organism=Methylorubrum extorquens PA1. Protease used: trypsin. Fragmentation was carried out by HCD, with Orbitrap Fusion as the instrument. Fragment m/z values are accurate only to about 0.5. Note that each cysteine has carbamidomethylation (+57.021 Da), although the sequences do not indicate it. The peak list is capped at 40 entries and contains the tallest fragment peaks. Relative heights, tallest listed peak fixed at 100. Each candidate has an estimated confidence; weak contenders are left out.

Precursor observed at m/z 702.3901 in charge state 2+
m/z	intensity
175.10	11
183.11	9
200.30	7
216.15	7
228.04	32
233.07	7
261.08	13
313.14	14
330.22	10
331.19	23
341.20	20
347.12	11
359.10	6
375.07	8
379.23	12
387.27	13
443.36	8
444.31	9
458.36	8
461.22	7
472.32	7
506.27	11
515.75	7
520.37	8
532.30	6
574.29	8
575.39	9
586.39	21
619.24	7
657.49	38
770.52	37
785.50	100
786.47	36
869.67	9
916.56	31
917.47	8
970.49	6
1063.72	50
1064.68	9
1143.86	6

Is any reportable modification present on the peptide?
No, there is none to report.

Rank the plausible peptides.
#1 AGVIFMPISEAIR, confident, 99%

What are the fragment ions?
y1	175.10
y5	575.39
y7	785.50
y8	916.56
y9	1063.72
y9²⁺	532.30
b3	228.04
b4	341.20
b6	619.24
a3	200.30
y7 iso1	786.47
y8 iso1	917.47
y9 iso1	1064.68

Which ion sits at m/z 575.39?
For m/z 575.39, the assignment is y5: the last 5 residues (SEAIR), charge 1+.

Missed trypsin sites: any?
Zero missed sites.